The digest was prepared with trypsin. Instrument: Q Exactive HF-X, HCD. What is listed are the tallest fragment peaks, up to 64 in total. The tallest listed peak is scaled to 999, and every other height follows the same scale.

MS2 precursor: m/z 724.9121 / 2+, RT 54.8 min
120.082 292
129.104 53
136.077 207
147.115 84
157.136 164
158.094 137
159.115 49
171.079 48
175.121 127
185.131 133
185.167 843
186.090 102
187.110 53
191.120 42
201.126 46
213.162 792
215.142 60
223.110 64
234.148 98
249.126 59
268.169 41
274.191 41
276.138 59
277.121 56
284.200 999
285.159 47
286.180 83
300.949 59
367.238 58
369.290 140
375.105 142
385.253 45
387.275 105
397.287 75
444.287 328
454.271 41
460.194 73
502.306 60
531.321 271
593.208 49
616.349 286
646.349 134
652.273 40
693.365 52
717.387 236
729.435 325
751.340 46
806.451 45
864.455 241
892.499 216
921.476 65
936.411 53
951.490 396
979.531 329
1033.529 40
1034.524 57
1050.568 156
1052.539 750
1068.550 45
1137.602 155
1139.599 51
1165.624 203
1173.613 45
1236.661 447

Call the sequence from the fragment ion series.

At charge 2+, a precursor m/z of 724.9121 gives a neutral mass of 1447.810 Da.

y series, read from the C-terminus, starting from water plus a proton (19.018):
y1 147.115: +128.097 = K
y2 234.148: +87.033 = S
y4 444.287: +210.139 = possibly L/I + P (order not shown)
y5 531.321: +87.034 = S
y6 646.349: +115.028 = D
y7 717.387: +71.038 = A
y8 864.455: +147.068 = F
y9 951.490: +87.035 = S
y10 1052.539: +101.049 = T
y11 1165.624: +113.085 = L/I
y12 1236.661: +71.037 = A
Spacing between the final y ion and MH+: 212.16 = possibly L/I + V (order not shown)

In the b series, reading runs from the N-terminus and begins at a proton (1.007):
b2 213.162: +212.155 = possibly L/I + V (order not shown)
b3 284.200: +71.038 = A
b4 397.287: +113.087 = L/I

From these steps alone: <gap 212.155>ALTSFADS<gap 210.139>SK. Any L could be I.

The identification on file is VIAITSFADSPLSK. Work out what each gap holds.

Gap 212.155 -> VI (212.152)
Gap 210.139 -> PL (210.137)
Calculated mass 1447.792 Da; observed 1447.810 Da.

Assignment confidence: 99%
Peak labels:
m/z 120.082: imm(F)
m/z 129.104: y1-H2O
m/z 147.115: y1
m/z 157.136: internal-IA-CO
m/z 185.131: internal-IA
m/z 185.167: a2
m/z 201.126: internal-LS
m/z 213.162: b2
m/z 215.142: internal-IT
m/z 234.148: y2
m/z 268.169: internal-AIT-H2O
m/z 284.200: b3
m/z 286.180: internal-AIT
m/z 369.290: a4
m/z 397.287: b4
m/z 444.287: y4
m/z 531.321: y5
m/z 646.349: y6
m/z 717.387: y7
m/z 864.455: y8
m/z 951.490: y9
m/z 1034.524: y10-H2O
m/z 1052.539: y10
m/z 1165.624: y11
m/z 1236.661: y12
Another precursor seems to contribute: NAVDNGHEVVAFDLNADFVK [z=3] - b2 186.090, b3 285.159, y6 693.365, y7 806.451, y8 921.476, y9 1068.550